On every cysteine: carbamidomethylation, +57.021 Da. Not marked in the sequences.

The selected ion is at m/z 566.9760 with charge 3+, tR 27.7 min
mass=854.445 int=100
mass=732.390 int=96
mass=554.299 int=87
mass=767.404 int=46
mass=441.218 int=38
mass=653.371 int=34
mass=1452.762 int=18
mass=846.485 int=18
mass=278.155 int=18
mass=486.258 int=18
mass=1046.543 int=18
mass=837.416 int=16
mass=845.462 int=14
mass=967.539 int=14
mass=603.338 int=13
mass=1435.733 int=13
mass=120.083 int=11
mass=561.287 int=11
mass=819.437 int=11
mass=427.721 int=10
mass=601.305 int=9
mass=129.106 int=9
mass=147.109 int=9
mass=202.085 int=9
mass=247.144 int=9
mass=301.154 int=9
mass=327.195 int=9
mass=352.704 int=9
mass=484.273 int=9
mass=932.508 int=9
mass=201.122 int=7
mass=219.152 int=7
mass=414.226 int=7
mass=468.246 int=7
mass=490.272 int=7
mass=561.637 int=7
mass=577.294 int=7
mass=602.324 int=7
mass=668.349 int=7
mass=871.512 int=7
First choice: FVKDLEISNVLYMK 0.99
Elemental formula: C79H127N17O22S
Error: -0.0 ppm
Bond coverage: 9 of 13
Residues the ladder does not order: F1-V2, K3-D4, L5-E6, M13-K14
Fragment matches: immonium F 120.083, internal IS 201.122, a2 219.152, b2 247.144, y2 278.155, y7^2 427.721, y3 441.218, y8^2 484.273, internal KDLE 486.258, b4 490.272, y4 554.299, y5 653.371, b6 732.390, y6 767.404, y7-NH3 837.416, b7 845.462, y7 854.445, b8 932.508, y8 967.539, b9 1046.543, y12-NH3 1435.733, y12 1452.762

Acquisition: Sample details: organism: Schwanniomyces etchellsii; strain: CECT 11406; material: yeast cells. Digested with trypsin. Data acquired on TripleTOF 6600+.